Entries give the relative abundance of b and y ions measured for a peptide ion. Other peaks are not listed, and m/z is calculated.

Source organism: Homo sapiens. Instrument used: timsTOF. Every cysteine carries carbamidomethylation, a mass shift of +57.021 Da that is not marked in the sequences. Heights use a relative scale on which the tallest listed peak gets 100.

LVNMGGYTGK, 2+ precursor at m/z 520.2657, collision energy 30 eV
213.160 27 <b2>; 305.182 43 <y3>; 327.203 31 <b3>; 458.243 28 <b4>; 468.245 12 <y4>;
515.265 34 <b5>; 525.267 55 <y5>; 572.286 30 <b6>; 582.288 85 <y6>; 713.329 51 <y7>;
735.349 33 <b7>; 827.372 100 <y8>; 836.397 20 <b8>; 926.440 29 <y9>

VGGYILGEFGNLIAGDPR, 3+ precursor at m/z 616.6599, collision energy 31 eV
444.220 96 <y4>; 515.257 55 <y5>; 603.350 100 <b6>; 628.341 68 <y6>; 660.372 40 <b7>;
741.425 24 <y7>; 789.414 32 <b8>; 1107.547 45 <b11>

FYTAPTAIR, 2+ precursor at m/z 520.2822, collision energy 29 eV
288.203 14 <y2>; 311.139 18 <b2>; 359.240 14 <y3>; 412.187 19 <b3>; 460.288 29 <y4>;
557.341 89 <y5>; 628.378 67 <y6>; 681.324 9 <b6>; 729.425 100 <y7>; 752.361 18 <b7>;
892.489 12 <y8>

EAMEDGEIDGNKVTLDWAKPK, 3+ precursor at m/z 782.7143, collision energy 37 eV
244.166 16 <y2>; 315.192 15 <y5^2>; 332.127 21 <b3>; 372.261 25 <y3>; 372.706 26 <y6^2>;
429.248 9 <y7^2>; 443.298 16 <y4>; 461.170 5 <b4>; 479.771 17 <y8^2>; 529.306 37 <y9^2>;
576.197 12 <b5>; 593.353 19 <y10^2>; 629.377 51 <y5>; 633.218 25 <b6>; 645.269 17 <b12^2>;
678.885 50 <y12^2>; 694.804 18 <b13^2>; 736.399 35 <y13^2>; 744.404 17 <y6>; 762.261 22 <b7>;
792.941 86 <y14^2>; 801.869 22 <b15^2>; 857.462 13 <y15^2>; 857.488 23 <y7>; 859.383 6 <b16^2>;
875.345 12 <b8>; 885.973 92 <y16^2>; 943.486 99 <y17^2>; 958.536 54 <y8>; 990.372 17 <b9>;
1008.008 91 <y18^2>; 1057.604 18 <y9>; 1073.528 100 <y19^2>; 1100.515 8 <b20^2>; 1109.046 21 <y20^2>;
1185.699 6 <y10>; 1289.531 6 <b12>; 1299.742 4 <y11>; 1388.600 13 <b13>; 1471.790 5 <y13>

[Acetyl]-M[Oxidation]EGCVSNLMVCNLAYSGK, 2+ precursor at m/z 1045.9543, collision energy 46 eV
291.166 86 <y3>; 536.148 59 <b4>; 635.216 82 <b5>; 638.351 69 <y6>; 722.248 100 <b6>;
752.394 36 <y7>; 836.291 28 <b7>; 912.424 36 <y8>; 949.375 30 <b8>; 1011.493 92 <y9>;
1080.416 96 <b9>; 1142.533 30 <y10>; 1255.617 84 <y11>

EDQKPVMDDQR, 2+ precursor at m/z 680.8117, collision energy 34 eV
303.178 37 <y2>; 373.135 89 <b3>; 418.204 35 <y3>; 501.230 33 <b4>; 533.231 24 <y4>;
664.272 34 <y5>; 697.352 35 <b6>; 763.340 32 <y6>; 828.392 100 <b7>; 860.393 63 <y7>;
943.419 22 <b8>; 988.488 26 <y8>; 1058.446 38 <b9>; 1186.505 49 <b10>

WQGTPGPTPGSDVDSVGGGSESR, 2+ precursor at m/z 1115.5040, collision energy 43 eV
473.214 46 <b4>; 825.389 49 <b8>; 835.390 96 <y9>; 1049.486 70 <y11>; 1251.545 100 <y13>;
1405.619 42 <y15>

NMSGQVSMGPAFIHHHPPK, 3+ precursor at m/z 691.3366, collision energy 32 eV
246.091 73 <b2>; 341.218 64 <y3>; 615.336 38 <y5>; 728.369 74 <y13^2>; 841.933 73 <y15^2>;
865.479 36 <y7>; 870.444 100 <y16^2>; 913.960 63 <y17^2>

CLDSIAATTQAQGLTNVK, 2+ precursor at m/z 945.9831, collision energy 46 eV
360.224 100 <y3>; 389.149 63 <b3>; 461.272 20 <y4>; 476.181 51 <b4>; 589.265 28 <b5>;
631.377 27 <y6>; 660.302 27 <b6>; 731.339 38 <b7>; 759.436 34 <y7>; 830.473 25 <y8>;
832.387 14 <b8>; 958.532 19 <y9>; 1059.579 28 <y10>; 1160.627 44 <y11>; 1231.664 37 <y12>;
1302.701 48 <y13>; 1502.817 41 <y15>

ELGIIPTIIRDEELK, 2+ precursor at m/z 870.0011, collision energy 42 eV
243.134 94 <b2>; 300.155 86 <b3>; 413.239 84 <b4>; 518.282 54 <y4>; 526.324 43 <b5>;
623.376 71 <b6>; 633.309 30 <y5>; 789.410 44 <y6>; 837.508 36 <b8>; 902.494 29 <y7>;
1015.578 51 <y8>; 1116.626 30 <y9>; 1213.679 100 <y10>; 1326.763 29 <y11>; 1350.763 16 <b12>;
1479.805 34 <b13>; 1496.868 20 <y13>